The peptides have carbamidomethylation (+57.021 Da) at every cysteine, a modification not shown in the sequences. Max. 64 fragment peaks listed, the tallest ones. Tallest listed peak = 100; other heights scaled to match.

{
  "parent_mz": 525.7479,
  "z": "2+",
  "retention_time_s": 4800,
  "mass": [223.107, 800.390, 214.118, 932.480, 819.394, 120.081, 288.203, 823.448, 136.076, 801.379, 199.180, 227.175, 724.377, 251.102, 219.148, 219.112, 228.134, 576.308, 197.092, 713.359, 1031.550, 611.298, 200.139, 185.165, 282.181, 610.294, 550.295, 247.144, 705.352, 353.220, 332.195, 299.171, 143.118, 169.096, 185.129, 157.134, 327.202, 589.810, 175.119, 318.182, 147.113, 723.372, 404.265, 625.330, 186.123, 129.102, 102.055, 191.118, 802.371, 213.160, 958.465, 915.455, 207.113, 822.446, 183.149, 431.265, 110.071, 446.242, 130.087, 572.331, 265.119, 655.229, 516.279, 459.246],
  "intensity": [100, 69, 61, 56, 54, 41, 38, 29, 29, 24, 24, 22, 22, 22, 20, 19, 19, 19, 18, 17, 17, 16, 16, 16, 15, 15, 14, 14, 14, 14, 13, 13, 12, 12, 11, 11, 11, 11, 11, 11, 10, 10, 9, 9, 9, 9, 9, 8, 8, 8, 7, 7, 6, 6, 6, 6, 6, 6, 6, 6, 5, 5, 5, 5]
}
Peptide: SYSYFDIR (confidence 0.99)
Modifications: none | Chemical formula: C49H67N11O15 | Matched intensity: 30% | Bond coverage: 5 of 7 | Residues whose order the peaks leave open: S1-Y2, F5-D6
Peak labels: 120.081: F immonium, 136.076: Y immonium, 175.119: y1, 223.107: a2, 251.102: b2, 288.203: y2, 550.295: y4, 713.359: y5, 800.390: y6
Probable second peptide in the scan: VNLAFVINEGDRTK, 3+, precursor 525.95. Ions: 147.113: y1, 214.118: b2, 327.202: b3, 576.308: y5, 705.352: y6, 819.394: y7, 932.480: y8, 1031.550: y9

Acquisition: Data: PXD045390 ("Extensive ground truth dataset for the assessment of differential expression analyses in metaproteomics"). Proteins were subjected to digestion with trypsin. The instrument was Orbitrap Exploris 480, and the fragmentation method was HCD.